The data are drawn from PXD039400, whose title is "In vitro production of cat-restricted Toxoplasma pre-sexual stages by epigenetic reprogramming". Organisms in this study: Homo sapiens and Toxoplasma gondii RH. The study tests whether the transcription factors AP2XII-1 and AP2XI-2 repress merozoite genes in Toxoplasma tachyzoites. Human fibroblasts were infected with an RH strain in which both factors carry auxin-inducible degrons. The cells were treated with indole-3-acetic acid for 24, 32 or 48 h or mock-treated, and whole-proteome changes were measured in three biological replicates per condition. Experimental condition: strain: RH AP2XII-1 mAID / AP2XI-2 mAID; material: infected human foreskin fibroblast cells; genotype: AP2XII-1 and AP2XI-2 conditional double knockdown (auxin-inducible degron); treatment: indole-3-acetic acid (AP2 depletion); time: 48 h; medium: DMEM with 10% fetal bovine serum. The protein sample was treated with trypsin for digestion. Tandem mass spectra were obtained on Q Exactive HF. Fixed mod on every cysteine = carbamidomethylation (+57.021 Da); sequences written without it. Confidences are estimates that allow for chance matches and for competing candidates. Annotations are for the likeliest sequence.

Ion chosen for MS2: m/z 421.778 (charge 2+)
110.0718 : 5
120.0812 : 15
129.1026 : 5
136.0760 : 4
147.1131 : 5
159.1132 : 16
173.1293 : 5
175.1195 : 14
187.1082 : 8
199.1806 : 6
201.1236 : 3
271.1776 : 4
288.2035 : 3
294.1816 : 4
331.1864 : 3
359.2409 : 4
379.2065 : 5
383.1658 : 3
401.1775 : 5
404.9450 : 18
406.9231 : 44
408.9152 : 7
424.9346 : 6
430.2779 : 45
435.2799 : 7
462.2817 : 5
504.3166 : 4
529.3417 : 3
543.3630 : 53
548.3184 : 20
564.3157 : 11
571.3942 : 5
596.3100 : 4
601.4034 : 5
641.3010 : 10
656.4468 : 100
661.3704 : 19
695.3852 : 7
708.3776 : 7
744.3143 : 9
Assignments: y1 = 175.1195; y2 = 288.2035; y3 = 359.2409; y4 = 430.2779; y5 = 543.3630; y6 = 656.4468; b2 = 187.1082; y2-NH3 = 271.1776; a2 = 159.1132
Top hit: SVLLAALR
Assignment confidence: 0.99
Modifications: none
Intensity explained: 49%
Cleavages seen: 6 of 7
Protein match: ATP-dependent RNA helicase (BN1205_017900, V4ZWE9)
Location: 262-269
Precursor neutral mass: 841.541 Da
Residues the ladder does not order: S1-V2